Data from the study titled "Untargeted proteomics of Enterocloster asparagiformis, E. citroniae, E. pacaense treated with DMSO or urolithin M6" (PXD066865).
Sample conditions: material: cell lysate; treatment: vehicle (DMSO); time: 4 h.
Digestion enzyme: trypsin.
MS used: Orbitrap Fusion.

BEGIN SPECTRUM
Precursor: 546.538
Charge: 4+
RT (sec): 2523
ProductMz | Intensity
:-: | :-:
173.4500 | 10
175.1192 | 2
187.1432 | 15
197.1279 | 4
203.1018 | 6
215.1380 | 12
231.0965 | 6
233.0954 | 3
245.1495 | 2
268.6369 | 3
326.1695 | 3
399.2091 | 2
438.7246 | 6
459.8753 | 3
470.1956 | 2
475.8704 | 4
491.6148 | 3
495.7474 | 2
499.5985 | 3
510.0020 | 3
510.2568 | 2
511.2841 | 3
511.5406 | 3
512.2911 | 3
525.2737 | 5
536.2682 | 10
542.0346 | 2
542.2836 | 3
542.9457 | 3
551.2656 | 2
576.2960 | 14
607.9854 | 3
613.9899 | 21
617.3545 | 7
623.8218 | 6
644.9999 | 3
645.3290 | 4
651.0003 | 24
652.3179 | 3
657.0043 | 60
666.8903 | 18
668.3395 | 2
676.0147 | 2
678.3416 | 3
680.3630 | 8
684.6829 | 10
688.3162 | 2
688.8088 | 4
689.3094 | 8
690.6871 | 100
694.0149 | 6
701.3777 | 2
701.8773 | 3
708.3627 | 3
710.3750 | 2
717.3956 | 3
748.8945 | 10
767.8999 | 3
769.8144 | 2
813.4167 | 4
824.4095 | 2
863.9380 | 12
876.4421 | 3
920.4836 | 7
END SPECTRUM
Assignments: 175.12 [y1 +R], 399.21 [y3 +HS], 536.27 [y4 +H], 268.64 [y4++], 876.44 [y7 +PKD], 438.72 [y7++], 495.75 [y8++ +N], 623.82 [y10++ +KQ], 680.36 [y11++ +L], 748.89 [y12++ +H], 499.60 [y12+++], 813.42 [y13++ +E], 863.94 [y14++ +T], 576.30 [y14+++], 920.48 [y15++ +L], 613.99 [y15+++], 657.00 [y16+++ +E], 690.69 [y17+++ +T], 215.14 [b2 +IT], 824.41 [b7], 551.27 [y9-NH3++], 197.13 [b2-H2O], 326.17 [b3-H2O], 187.14 [a2], 542.03 [precursor-H2O++++], 542.28 [precursor-NH3++++], 203.10 [int(TE-CO)], 231.10 [int(TE)]
Top hit: ITELTEHLKQNPKDHHSR - 0.99
Modifications: none
Order not shown by the fragments: K9-Q10, P12-D14, H16-S17